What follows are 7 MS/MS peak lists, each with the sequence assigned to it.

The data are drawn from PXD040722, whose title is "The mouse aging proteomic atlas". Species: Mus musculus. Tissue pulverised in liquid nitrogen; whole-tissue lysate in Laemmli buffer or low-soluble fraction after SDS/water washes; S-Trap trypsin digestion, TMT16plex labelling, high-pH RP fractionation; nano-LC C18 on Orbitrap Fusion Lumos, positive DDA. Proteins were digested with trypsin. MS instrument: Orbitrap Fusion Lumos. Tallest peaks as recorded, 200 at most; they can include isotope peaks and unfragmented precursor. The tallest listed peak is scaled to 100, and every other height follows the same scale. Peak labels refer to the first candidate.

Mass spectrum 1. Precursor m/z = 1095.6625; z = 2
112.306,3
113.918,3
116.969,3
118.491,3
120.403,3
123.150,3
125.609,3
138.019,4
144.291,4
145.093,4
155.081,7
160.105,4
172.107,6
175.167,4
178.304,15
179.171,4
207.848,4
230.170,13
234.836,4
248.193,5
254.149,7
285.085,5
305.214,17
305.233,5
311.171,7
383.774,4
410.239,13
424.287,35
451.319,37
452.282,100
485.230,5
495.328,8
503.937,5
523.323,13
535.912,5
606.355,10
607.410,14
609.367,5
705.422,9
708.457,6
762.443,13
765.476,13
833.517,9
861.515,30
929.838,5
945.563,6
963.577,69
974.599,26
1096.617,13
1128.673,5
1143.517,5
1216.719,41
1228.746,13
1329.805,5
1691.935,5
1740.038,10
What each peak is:
  155.08 PG internal
  254.15 PGV internal
  305.21 whole tag
  311.17 PGVG internal
  410.24 PGVGV internal
  424.29 a1
  451.32 y1
  452.28 b1
  523.32 PGVGVL internal
  606.36 b3
  607.41 y3
  705.42 b4
  708.46 y4
  762.44 b5
  765.48 y5
  833.52 a6
  861.52 b6
  945.56 y7-H2O
  963.58 y7
  974.60 b7
  1128.67 b9
  1216.72 y10
  1329.81 y11
Peptide matches:
1) (tmtpro)-FPGVGVLPGVPTGTGVK(tmtpro) - almost certain
Mods: a TMTpro tag on the N-terminus and a TMTpro tag on K17
Calculated monoisotopic mass: 2189.3069 Da
Matched intensity: 73%
Cleavages seen: 12 of 16

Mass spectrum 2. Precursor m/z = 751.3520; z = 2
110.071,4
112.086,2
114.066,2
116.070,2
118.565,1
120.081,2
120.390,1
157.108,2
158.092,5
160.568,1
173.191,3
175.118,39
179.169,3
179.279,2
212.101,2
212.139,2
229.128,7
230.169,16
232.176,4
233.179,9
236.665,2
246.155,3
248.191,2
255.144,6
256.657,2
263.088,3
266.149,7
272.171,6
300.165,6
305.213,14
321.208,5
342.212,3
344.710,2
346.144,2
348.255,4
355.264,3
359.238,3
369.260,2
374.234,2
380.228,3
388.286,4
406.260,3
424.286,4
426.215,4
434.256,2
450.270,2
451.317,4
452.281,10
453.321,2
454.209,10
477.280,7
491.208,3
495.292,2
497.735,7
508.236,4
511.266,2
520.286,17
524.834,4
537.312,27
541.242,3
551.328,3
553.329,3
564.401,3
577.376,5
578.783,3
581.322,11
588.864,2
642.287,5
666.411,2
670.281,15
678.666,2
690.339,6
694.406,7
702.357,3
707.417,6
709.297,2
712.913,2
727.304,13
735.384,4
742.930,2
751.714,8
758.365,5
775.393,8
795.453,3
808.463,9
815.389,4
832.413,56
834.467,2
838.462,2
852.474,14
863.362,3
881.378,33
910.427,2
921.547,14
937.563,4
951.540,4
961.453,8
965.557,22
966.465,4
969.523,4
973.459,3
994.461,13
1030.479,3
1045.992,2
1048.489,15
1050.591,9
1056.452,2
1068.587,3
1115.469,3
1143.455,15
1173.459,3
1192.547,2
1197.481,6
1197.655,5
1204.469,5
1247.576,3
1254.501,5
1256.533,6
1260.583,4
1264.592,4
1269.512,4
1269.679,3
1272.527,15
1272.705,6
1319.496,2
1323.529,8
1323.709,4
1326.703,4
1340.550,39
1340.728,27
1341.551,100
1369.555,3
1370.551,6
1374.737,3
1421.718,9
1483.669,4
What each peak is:
  112.09 R-NH3 immonium
  157.11 y1-H2O
  158.09 y1-NH3
  175.12 y1
  212.10 GPG internal
  229.13 y2-NH3
  246.16 y2
  305.21 whole tag
  342.21 y3-NH3
  359.24 y3
  426.22 a1
  454.21 b1
  491.21 y4-NH3
  508.24 y4
  541.24 b2
  642.29 a3
  670.28 b3
  709.30 b4-H2O
  727.30 b4
  758.37 y7-NH3
  775.39 y7
  815.39 y8-NH3
  832.41 y8
  863.36 b6-H2O
  881.38 b6
  961.45 y9
  966.47 a7
  994.46 b7
  1030.48 y10-H2O
  1048.49 y10
  1115.47 a8
  1143.46 b8
  1256.53 b9
Peptide matches:
1) [+304.2071]-C[+45.9877]SEGPGLC[+45.9877]LAR - highly likely

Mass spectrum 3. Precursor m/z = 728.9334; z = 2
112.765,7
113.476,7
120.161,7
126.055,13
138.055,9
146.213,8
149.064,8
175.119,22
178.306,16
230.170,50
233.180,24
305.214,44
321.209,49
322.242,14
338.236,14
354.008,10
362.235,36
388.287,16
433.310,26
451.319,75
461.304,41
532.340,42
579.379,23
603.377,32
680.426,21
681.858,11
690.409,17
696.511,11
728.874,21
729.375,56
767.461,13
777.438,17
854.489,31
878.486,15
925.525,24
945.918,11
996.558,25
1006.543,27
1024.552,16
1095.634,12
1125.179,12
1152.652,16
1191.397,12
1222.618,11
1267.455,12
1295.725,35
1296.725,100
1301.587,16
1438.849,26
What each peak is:
  305.21 whole tag
  362.24 b1
  433.31 a2
  451.32 y1
  461.30 b2
  532.34 b3
  579.38 y2
  603.38 b4
  680.43 y3
  690.41 b5
  767.46 y4
  777.44 b6
  854.49 y5
  878.49 b7
  925.53 y6
  996.56 y7
  1006.54 b8
  1095.63 y8
Peptide matches:
1) (tmtpro)-GVAASSTQK(tmtpro) - almost certain
Mods: a TMTpro tag on the N-terminus and a TMTpro tag on K9
Calculated monoisotopic mass: 1455.8542 Da
Matched intensity: 45%
Cleavages seen: 8 of 8

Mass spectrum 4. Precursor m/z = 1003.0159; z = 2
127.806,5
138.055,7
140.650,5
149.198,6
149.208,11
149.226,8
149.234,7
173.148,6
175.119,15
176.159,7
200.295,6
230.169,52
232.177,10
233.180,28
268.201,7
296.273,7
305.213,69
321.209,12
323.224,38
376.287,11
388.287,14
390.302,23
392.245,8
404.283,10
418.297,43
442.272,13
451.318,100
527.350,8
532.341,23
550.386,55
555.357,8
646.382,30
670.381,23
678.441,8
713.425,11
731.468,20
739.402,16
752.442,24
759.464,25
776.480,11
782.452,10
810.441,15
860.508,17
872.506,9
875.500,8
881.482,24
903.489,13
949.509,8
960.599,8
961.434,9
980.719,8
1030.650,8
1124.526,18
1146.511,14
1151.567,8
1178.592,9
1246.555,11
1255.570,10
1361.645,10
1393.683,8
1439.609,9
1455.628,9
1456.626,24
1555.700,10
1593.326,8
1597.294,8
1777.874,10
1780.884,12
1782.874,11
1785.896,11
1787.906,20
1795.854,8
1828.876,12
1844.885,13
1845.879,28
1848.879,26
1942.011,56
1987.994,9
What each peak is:
  305.21 whole tag
  390.30 a1
  418.30 b1
  451.32 y1
  532.34 b2
  550.39 y2
  646.38 b3
  731.47 a4
  752.44 y4
  759.46 b4
  860.51 b5
  881.48 y5
  1124.53 b7
  1246.56 y8
  1455.63 b10
Peptide matches:
1) [+304.2071]-LNNLTC[+45.9877]DESDVK[+304.2071] - highly likely

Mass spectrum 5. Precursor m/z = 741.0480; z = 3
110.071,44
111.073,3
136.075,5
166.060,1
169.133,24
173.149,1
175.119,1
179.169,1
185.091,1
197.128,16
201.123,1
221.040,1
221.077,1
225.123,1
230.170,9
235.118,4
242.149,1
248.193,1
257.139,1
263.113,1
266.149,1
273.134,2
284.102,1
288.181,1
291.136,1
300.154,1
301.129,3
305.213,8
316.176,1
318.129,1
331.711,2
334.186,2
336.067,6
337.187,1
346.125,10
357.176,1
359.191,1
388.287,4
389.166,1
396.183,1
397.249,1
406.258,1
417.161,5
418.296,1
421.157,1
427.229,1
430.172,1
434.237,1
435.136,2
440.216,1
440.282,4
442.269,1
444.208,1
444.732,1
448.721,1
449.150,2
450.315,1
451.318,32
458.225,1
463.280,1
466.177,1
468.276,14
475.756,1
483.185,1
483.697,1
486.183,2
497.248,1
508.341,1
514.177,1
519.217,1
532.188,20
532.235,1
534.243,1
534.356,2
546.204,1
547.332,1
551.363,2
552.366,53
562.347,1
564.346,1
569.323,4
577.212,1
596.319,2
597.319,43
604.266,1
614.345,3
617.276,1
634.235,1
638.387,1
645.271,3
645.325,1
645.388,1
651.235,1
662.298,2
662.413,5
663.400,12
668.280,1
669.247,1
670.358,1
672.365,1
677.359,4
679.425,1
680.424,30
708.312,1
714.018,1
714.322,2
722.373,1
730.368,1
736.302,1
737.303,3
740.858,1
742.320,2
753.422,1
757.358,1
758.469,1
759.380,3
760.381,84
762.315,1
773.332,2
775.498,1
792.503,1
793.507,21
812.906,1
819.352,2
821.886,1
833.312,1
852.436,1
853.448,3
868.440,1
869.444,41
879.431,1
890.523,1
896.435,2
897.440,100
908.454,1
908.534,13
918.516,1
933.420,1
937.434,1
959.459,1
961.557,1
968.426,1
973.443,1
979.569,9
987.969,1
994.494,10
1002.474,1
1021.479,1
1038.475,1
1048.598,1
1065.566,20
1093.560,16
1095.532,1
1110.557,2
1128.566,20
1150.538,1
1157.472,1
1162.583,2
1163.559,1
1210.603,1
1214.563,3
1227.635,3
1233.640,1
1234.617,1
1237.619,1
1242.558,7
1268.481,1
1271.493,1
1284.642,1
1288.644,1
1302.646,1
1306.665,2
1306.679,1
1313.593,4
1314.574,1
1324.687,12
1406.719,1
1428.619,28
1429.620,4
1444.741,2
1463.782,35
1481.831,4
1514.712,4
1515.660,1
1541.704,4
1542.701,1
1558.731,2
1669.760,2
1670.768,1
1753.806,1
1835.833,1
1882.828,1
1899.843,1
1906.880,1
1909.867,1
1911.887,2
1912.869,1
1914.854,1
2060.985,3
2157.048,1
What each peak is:
  110.07 H immonium
  111.07 H immonium 13C
  136.08 Y immonium
  169.13 PV-CO internal
  197.13 PV internal
  221.04 C[+45.9877]A internal
  235.12 HP internal
  242.15 LQ internal
  273.13 YH-CO internal
  300.15 ADL internal
  301.13 YH internal
  305.21 whole tag
  331.71 y3-H2O 2+
  334.19 HPV internal
  336.07 C[+45.9877]AD internal
  346.13 PVC[+45.9877] internal
  357.18 DLQ internal
  417.16 PVC[+45.9877]A internal
  430.17 EYH internal
  435.14 VC[+45.9877]AD internal
  440.22 b4-H2O 2+
  440.28 a1
  449.15 C[+45.9877]ADL internal
  451.32 y1
  458.23 DLQT internal
  468.28 b1
  483.19 HPVC[+45.9877] internal
  497.25 YHPV internal
  532.19 PVC[+45.9877]AD internal
  534.36 y2-H2O
  552.37 y2
  569.32 a2
  597.32 b2
  645.27 PVC[+45.9877]ADL internal
  662.41 y3-H2O
  663.40 y3-NH3
  680.42 y3
  722.37 y10-H2O 2+
  760.38 b3
  775.50 y4-H2O
  793.51 y4
  812.91 y11 2+
  869.44 a4
  879.43 b4-H2O
  890.52 y5-H2O
  897.44 b4
  908.53 y5
  961.56 y6-H2O
  979.57 y6
  994.49 b5
  1065.57 a6
  1093.56 b6
  1110.56 y7-H2O
  1128.57 y7
  1210.60 y8-NH3
  1214.56 a7
  1227.64 y8
  1242.56 b7
  1306.68 y9-H2O
  1313.59 b8
  1324.69 y9
  1428.62 b9
  1429.62 b9 13C
  1541.70 b10
  1542.70 b10 13C
  1669.76 b11
  1670.77 b11 13C
Peptide matches:
1) [+304.2071]-YEYHPVC[+45.9877]ADLQTK[+304.2071] - highly likely

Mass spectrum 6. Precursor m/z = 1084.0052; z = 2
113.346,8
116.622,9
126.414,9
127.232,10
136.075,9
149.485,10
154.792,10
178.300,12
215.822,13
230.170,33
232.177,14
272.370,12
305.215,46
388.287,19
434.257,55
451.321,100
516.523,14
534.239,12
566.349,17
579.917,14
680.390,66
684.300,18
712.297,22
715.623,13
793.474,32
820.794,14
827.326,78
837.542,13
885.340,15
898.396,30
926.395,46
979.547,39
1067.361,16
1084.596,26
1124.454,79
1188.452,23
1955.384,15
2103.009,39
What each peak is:
  305.22 whole tag
  434.26 b1
  451.32 y1
  566.35 y2
  680.39 y3
  684.30 a3
  712.30 b3
  793.47 y4
  827.33 b4
  898.40 a5
  926.40 b5
  979.55 y5
  1124.45 b7-CH4SO
  1188.45 b7
Peptide matches:
1) [+304.2071]-EC[+45.9877]EDVM[+15.9949]DWINDK[+304.2071] - highly likely

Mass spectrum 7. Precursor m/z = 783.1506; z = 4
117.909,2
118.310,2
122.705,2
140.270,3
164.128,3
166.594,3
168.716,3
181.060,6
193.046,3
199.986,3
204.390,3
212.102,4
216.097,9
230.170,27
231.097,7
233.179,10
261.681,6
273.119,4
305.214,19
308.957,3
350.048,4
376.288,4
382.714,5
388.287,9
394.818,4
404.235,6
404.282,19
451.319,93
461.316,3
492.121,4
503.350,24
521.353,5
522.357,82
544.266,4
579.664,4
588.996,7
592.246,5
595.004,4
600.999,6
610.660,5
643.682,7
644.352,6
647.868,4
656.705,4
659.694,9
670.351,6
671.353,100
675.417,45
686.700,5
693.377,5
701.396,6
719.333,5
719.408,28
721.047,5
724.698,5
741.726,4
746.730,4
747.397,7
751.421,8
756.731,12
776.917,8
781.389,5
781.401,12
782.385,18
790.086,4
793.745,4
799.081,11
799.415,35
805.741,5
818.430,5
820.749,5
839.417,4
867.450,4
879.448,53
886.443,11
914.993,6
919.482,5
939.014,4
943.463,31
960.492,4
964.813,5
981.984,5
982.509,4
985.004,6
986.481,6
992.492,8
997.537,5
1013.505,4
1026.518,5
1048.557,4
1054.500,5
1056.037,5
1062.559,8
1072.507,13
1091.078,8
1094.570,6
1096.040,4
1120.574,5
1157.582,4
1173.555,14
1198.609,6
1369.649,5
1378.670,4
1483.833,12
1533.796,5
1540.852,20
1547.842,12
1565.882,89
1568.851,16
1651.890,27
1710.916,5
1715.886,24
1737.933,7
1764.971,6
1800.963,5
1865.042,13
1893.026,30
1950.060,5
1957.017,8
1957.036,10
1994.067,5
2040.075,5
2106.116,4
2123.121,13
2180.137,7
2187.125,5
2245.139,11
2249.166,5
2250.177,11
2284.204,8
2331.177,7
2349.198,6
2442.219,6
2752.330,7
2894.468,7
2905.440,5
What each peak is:
  216.10 SQ internal
  231.10 TE internal
  261.68 y2 2+
  273.12 GSQ internal
  305.21 whole tag
  382.71 b4 2+
  451.32 y1
  461.32 b1
  522.36 y2
  647.87 b6-NH3 2+
  671.35 y3
  686.70 b12 3+
  747.40 b4-NH3
  781.40 y4-H2O
  799.42 y4
  879.45 b5
  886.44 y5
  914.99 b10 2+
  943.46 y6
  1054.50 y7-H2O
  1072.51 y7
  1157.58 b15-NH3 2+
  1173.56 y8
  1540.85 a8
  1568.85 b8
  1651.89 b9-CH4SO
  1715.89 b9
  1764.97 b10-CH4SO
  1893.03 b11-CH4SO
  1957.04 b11
  1994.07 b12-CH4SO
  2040.08 b12-H2O
  2123.12 b13-CH4SO
  2180.14 b14-CH4SO
  2187.13 b13
  2331.18 b15
  2442.22 b16-NH3
Peptide matches:
1) [+304.2071]-RSSEDK[+304.2071]QEM[+15.9949]LQTEGSQC[+45.9877]AK[+304.2071] - highly likely